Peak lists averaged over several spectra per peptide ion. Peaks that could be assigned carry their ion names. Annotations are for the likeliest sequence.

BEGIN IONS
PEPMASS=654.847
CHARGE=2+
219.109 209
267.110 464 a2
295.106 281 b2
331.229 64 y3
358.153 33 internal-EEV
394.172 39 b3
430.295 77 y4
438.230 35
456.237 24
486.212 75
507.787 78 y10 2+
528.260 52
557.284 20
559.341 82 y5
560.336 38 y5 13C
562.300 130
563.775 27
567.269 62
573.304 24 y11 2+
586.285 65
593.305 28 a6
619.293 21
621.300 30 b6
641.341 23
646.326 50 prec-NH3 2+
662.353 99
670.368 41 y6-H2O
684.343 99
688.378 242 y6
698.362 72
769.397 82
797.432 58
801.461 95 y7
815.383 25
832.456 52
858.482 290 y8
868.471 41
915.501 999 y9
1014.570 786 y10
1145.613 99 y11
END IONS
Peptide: YMVGGIEEVIAK
Assignment confidence: 0.99
Runners-up: n/a
Modified residues: none; Elemental formula: C59H97N13O18S; Calculated mass: 1307.6795 Da; Intensity explained: 75%; Source protein: ATP synthase subunit beta, mitochondrial (ATPB, P19023); Position in protein: 532-543; Order not shown by the fragments: I10-K12

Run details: The biological source of the sample is Zea mays. Precursors were fragmented using CID.